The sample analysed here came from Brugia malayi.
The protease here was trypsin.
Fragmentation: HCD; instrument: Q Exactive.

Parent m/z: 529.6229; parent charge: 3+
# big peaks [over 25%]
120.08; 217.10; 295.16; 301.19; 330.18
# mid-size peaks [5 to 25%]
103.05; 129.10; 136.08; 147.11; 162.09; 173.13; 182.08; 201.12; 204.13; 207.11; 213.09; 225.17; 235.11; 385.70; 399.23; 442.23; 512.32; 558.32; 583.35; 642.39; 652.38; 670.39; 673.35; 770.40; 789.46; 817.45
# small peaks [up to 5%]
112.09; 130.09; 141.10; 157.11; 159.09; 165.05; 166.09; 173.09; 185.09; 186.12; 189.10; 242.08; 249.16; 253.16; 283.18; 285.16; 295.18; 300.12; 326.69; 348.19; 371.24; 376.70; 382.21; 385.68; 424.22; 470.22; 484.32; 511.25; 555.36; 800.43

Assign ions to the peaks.
112.09 -> imm. R-17 | 120.08 -> imm. F | 129.10 -> y1-18 | 130.09 -> y1-17 | 147.11 -> y1 | 185.09 -> PD-28 internal | 186.12 -> y2-18 | 204.13 -> y2 | 207.11 -> SF-28 internal | 213.09 -> PD internal | 217.10 -> SF-18 internal | 235.11 -> SF internal | 253.16 -> b2-17 | 283.18 -> b5-18(2+) | 300.12 -> PDS internal | 301.19 -> y3 | 326.69 -> b6-18(2+) | 371.24 -> a3 | 376.70 -> y8-18(2+) | 382.21 -> b3-17 | 385.70 -> y8(2+) | 399.23 -> b3 | 470.22 -> PDSGL internal | 484.32 -> a4 | 512.32 -> b4 | 555.36 -> a5 | 558.32 -> y6 | 583.35 -> b5 | 642.39 -> a6 | 652.38 -> b6-18 | 670.39 -> b6 | 673.35 -> y7 | 770.40 -> y8 | 789.46 -> a7 | 800.43 -> b7-17 | 817.45 -> b7

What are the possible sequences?
RLELASFPDSGLPGK - 99%